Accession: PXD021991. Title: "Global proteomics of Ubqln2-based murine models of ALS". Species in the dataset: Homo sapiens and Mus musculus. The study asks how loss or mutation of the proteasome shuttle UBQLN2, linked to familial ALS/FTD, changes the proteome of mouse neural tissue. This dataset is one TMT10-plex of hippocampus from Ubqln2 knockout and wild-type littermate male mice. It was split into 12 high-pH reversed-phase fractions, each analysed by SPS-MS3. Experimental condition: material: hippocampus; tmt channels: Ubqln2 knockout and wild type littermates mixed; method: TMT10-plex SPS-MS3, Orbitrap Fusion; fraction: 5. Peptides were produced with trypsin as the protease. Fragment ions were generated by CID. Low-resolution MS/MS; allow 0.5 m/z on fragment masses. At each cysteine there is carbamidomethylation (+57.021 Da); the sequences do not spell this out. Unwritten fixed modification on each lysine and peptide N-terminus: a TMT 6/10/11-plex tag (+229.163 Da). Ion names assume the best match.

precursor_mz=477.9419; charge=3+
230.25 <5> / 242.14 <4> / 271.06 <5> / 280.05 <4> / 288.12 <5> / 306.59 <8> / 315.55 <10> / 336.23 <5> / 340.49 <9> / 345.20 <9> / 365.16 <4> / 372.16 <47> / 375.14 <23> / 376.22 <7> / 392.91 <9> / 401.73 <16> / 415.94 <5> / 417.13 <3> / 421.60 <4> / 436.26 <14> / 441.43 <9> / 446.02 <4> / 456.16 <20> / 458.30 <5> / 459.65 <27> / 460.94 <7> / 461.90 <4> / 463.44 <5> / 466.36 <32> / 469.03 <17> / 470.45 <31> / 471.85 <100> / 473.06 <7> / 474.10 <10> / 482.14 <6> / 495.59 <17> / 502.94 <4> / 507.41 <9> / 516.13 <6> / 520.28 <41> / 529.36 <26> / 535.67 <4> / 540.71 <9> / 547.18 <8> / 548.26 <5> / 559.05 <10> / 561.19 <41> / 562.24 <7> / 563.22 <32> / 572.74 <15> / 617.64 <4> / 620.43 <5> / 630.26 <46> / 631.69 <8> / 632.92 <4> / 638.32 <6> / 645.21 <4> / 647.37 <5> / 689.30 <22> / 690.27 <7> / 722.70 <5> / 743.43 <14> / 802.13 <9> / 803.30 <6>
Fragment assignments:
ion	m/z
y2	288.12
y3	375.14
y4	474.10
y5	561.19
y6	689.30
y6^2	345.20
y7^2	401.73
b2	458.30
b3	559.05
b4	630.26
b5	743.43
b5^2	372.16
b6^2	436.26
b8^2	529.36
b9^2	572.74
y4-H2O	456.16
b8-H2O^2	520.28
p-H2O^3	471.85
y3 isotope	376.22
y5 isotope	562.24
y6 isotope	690.27
Proposed peptide: NNTALQSVSLR - 99%
Calculated mass: 1430.8044 Da | Precursor error: -0.4 ppm | Backbone bonds with an ion: 8 of 10 | Measured neutral mass: 1430.804 Da